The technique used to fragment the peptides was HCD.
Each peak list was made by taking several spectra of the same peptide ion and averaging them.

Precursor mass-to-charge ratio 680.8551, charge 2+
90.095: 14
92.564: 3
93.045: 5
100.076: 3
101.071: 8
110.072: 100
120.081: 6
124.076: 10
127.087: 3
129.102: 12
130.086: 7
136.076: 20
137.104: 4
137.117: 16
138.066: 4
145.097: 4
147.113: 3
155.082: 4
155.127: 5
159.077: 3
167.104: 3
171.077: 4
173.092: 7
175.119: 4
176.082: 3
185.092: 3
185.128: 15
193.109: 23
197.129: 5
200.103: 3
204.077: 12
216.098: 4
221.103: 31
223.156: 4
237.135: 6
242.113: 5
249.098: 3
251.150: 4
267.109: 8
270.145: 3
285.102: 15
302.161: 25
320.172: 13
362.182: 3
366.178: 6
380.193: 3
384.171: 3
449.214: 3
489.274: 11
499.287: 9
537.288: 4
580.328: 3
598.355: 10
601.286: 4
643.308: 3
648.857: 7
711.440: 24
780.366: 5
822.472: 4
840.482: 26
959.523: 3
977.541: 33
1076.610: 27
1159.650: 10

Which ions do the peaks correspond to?
110.072 imm. H, 185.128 y1, 221.103 b2-CH4SO, 237.135 internal VH, 249.098 internal HE-H2O, 267.109 internal HE, 285.102 b2, 320.172 b3-CH4SO, 362.182 internal HEL-H2O, 366.178 internal VHE, 380.193 internal HEL, 384.171 b3, 489.274 y8++, 499.287 y4, 598.355 y5, 648.857 precursor-CH4SO++, 711.440 y6, 822.472 y7-H2O, 840.482 y7, 959.523 y8-H2O, 977.541 y8, 1076.610 y9, 1159.650 y10-CH4SO

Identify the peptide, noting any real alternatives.
HM[Oxidation]VHELVSNLR[Label:13C(6)15N(4)]
Confidence: 98%